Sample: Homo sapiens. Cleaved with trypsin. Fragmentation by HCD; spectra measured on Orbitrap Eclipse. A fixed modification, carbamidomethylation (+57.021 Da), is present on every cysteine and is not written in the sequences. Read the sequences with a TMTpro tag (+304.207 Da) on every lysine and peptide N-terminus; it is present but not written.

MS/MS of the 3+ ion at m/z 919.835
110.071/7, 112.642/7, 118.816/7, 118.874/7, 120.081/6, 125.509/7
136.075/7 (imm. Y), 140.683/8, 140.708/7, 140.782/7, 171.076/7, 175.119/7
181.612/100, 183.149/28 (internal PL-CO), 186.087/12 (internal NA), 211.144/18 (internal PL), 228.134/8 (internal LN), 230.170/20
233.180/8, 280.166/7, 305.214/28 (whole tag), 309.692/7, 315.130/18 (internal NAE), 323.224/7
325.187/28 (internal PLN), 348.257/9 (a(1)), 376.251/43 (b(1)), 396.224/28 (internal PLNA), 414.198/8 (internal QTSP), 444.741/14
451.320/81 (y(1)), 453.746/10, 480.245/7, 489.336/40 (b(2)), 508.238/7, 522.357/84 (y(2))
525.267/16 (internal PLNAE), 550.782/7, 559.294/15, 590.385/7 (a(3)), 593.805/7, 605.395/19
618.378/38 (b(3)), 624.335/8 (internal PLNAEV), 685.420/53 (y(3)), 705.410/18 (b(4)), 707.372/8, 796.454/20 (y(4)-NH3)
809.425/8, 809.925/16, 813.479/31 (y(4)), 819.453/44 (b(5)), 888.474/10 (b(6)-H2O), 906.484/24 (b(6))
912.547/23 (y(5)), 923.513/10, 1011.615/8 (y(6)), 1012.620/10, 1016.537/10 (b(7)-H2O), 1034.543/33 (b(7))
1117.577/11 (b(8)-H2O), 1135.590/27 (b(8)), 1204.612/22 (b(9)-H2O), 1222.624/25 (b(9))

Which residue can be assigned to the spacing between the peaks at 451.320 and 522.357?
Spacing 71.037 -> alanine (A), residue mass 71.037.

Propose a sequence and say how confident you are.
AIESNSQTSPLNAEVVQYAK (prob. 99%)

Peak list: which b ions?
b1, b2, b3, b4, b5, b6, b7, b8 and b9.